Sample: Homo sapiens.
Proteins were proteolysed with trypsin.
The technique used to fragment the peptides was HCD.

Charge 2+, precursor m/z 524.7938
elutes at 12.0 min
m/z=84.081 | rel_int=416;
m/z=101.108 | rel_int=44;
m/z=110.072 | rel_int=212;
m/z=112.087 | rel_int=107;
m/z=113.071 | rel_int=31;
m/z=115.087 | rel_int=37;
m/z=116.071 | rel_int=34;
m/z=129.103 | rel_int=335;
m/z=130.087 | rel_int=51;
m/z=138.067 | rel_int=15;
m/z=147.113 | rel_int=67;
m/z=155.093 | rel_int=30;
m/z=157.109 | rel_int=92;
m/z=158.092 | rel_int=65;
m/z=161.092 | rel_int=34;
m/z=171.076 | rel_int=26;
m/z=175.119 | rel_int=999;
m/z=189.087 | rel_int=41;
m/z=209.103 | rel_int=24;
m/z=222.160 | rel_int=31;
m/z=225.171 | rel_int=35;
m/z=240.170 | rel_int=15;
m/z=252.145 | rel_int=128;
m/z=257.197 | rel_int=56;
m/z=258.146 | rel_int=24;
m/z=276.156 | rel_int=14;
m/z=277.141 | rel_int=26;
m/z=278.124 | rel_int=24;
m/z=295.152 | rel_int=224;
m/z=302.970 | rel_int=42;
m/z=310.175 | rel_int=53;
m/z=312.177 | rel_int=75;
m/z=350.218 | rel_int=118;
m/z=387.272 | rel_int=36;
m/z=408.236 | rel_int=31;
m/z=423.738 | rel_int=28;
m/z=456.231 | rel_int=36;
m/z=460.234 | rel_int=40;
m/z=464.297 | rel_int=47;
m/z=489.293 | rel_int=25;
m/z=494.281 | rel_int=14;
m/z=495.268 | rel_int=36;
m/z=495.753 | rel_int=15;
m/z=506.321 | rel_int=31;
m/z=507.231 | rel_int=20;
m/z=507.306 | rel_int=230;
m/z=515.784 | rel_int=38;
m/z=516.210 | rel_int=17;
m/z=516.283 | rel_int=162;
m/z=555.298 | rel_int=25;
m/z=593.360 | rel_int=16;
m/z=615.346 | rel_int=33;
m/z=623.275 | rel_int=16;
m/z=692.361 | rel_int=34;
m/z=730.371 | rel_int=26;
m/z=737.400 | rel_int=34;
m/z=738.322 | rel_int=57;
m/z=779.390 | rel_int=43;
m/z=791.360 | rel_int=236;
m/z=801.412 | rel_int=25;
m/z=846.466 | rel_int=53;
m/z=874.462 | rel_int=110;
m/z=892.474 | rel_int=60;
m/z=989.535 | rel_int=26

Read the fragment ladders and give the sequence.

The precursor, m/z 524.7938 with charge state 2+, has neutral mass 1047.573 Da.

y series, read from the C-terminus, beginning at water plus a proton (19.018):
y1 175.119: +156.101 = R
y2 312.177: +137.058 = H
y4 456.231: +144.054 = perhaps G + S (order unknown)
y5 555.298: +99.067 = V
y6 692.361: +137.063 = H
y7 779.390: +87.029 = S
y8 892.474: +113.084 = L/I
Spacing between the final y ion and MH+: 156.11 = R

b series read N-terminus first; origin at a proton (1.007):
b(n) 494.281: +493.274 = an unresolved gap
b(n) 737.400: +243.119 = perhaps D + K, or G + W, or R + S (order unknown)
b(n) 874.462: +137.062 = H
Difference between MH+ less water and the last b ion: 156.11 = R

That gives RLSHV<144.054>HR; these steps do not settle the rest. Read L as L or I.

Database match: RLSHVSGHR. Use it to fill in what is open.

- SG: calculated 144.053, observed 144.054
Total: 1047.569 Da calculated, 1047.573 Da from the precursor.

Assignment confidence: confident
Labelled peaks: immonium H 110.072, immonium R-NH3 112.087, y(1)-H2O+ 157.109, y(1)-NH3+ 158.092, y(1)+ 175.119, y(2)-NH3+ 295.152, y(2)+ 312.177, y(4)+ 456.231, b(4)+ 494.281, parent-H2O++ 515.784, parent-NH3++ 516.283, y(5)+ 555.298, y(6)+ 692.361, b(7)+ 737.400, y(7)+ 779.390, a(8)+ 846.466, b(8)+ 874.462, y(8)+ 892.474